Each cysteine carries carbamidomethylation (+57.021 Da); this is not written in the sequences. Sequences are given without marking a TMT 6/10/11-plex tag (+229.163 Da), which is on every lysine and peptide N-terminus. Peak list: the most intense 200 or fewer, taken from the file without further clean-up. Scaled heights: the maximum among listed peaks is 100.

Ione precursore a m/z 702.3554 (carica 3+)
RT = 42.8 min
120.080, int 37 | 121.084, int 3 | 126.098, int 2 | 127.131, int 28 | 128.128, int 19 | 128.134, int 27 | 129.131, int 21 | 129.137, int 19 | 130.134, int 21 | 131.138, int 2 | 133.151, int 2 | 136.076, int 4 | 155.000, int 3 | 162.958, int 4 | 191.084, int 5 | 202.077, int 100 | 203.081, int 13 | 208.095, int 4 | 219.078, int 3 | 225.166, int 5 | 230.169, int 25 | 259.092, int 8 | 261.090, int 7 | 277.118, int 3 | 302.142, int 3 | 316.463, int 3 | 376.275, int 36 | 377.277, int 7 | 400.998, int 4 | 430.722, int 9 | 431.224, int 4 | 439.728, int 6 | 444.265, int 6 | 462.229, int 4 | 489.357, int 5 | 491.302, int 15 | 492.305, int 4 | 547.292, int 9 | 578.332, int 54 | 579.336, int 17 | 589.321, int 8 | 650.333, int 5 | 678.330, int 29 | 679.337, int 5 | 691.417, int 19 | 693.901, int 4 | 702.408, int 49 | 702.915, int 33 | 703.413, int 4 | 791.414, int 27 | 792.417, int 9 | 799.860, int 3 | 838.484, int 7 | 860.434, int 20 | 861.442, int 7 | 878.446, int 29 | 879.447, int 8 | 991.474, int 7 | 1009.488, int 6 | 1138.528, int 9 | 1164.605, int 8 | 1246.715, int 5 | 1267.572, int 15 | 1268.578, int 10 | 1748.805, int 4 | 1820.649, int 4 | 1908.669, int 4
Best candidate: TESMISMEEFLSDK
Confidence: 99%
Competing matches: none in contention
Elemental formula: C85[13C]8H151N17[15N]2O31S2
Precursor mass error: -1.4 ppm
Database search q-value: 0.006
From protein: AsnC family transcriptional regulator (EU348_15220, A0A411DQ01)
Location: 134-147
Fragment assignments:
120.080 → imm F
121.084 → imm F isotope
127.131 → reporter ion
128.128 → reporter ion
128.134 → reporter ion
129.131 → reporter ion
129.137 → reporter ion
130.134 → reporter ion
131.138 → reporter ion
191.084 → int. SM-CO
219.078 → int. SM
230.169 → tag ion
259.092 → int. EE
261.090 → int. ME
277.118 → int. EF
376.275 → y1
377.277 → y1 isotope
491.302 → y2
492.305 → y2 isotope
547.292 → b3
578.332 → y3
579.336 → y3 isotope
650.333 → a4
678.330 → b4
679.337 → b4 isotope
691.417 → y4
791.414 → b5
792.417 → b5 isotope
838.484 → y5
860.434 → b6-H2O
861.442 → b6-H2O isotope
878.446 → b6
879.447 → b6 isotope
991.474 → b7-H2O
1009.488 → b7
1138.528 → b8
1267.572 → b9
1268.578 → b9 isotope

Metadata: Organism(s): Chryseobacterium sp. P567. Digestion enzyme: trypsin. MS/MS on Orbitrap Exploris 480, fragmentation by HCD.